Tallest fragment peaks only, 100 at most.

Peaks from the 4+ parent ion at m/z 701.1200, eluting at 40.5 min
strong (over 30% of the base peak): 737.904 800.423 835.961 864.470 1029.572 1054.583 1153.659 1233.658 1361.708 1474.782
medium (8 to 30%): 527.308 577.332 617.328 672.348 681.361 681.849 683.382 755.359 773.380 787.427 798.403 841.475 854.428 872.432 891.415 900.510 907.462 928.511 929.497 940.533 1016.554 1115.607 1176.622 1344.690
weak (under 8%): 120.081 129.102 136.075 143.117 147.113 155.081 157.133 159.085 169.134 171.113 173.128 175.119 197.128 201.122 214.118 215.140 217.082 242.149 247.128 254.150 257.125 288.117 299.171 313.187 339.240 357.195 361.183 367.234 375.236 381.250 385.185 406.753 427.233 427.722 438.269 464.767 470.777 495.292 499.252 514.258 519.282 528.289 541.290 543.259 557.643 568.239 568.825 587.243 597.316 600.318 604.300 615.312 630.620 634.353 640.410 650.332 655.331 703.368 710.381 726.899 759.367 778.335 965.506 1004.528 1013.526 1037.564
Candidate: AVQQSTGTVAMGPVIQGFTKPVNDLSR (0.99)
Formula: C121H201N35O39S | Calculated mass: 2800.4542 Da | Error: -1.2 ppm | Backbone bonds with an ion: 21 of 26 | From protein: Phosphate acetyltransferase (PPAR00522_LOCUS16379, A0A7S0VCB8) | Order taken from the database: A1-V2, G7-T8, A10-M11, N23-D24, L25-S26
Marked peaks: imm(F) (120.08) | a2 (143.12) | internal GP (155.08) | internal PV-CO (169.13) | b2 (171.11) | internal TV-CO (173.13) | y1 (175.12) | internal PV (197.13) | internal TV (201.12) | internal VN (214.12) | internal IQ (242.15) | internal GPV (254.15) | internal QQ (257.13) | b3 (299.17) | internal GPVI (367.23) | y3 (375.24) | b4 (427.23) | internal PVIQ (438.27) | y8^2 (464.77) | internal PVIQG (495.29) | b5 (514.26) | y15^3 (557.64) | y5 (604.30) | b6 (615.31) | y11^2 (617.33) | y12-H2O^2 (672.35) | y12^2 (681.36) | y6 (703.37) | y13^2 (737.90) | b8-H2O (755.36) | b8 (773.38) | y14^2 (787.43) | y7 (800.42) | y15^2 (835.96) | b9-H2O (854.43) | y16^2 (864.47) | b9 (872.43) | y8 (928.51) | y18^2 (965.51) | y9 (1029.57) | y10 (1176.62) | y11 (1233.66) | y12-NH3 (1344.69) | y12 (1361.71) | y13 (1474.78)

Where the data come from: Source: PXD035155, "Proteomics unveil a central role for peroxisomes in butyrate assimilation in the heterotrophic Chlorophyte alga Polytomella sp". Sample origin: Polytomella sp. SAG 198.80. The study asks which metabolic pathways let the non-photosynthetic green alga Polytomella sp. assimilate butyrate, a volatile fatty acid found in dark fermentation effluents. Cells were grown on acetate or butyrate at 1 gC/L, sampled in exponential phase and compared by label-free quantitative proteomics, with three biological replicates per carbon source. Digestion of the proteins employed trypsin. Source instrument: Q Exactive HF.